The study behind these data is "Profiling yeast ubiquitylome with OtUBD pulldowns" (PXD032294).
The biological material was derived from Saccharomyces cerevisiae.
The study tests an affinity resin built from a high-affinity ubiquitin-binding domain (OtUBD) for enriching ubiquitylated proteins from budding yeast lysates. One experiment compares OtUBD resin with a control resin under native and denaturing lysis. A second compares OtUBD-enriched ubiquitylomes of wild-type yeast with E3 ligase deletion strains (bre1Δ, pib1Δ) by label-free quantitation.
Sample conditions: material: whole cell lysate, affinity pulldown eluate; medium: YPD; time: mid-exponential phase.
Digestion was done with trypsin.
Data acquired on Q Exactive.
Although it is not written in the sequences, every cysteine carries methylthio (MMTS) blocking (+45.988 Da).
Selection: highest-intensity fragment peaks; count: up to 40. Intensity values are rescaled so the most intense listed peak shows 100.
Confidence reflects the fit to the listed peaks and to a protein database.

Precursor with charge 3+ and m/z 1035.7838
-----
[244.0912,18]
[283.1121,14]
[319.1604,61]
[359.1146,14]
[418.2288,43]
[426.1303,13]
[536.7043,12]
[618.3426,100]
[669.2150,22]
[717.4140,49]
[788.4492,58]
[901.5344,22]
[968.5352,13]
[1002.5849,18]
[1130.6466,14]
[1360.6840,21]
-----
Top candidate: M[Oxidation]YDNESNEQFDQDLDDQTLAVSIVGDK (confidence 90%)
Modified residues: oxidation on M1; Monoisotopic mass: 3104.3404 Da; Error: -3.5 ppm; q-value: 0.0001; Protein's organism: Saccharomyces cerevisiae
Fragment assignments:
- 319.1604: y3
- 418.2288: y4
- 618.3426: y6
- 717.4140: y7
- 788.4492: y8
- 901.5344: y9
- 1002.5849: y10
- 1130.6466: y11
- 1360.6840: y13
- 426.1303: b3
- 669.2150: b5
- 283.1121: a2
- 244.0912: internal-NE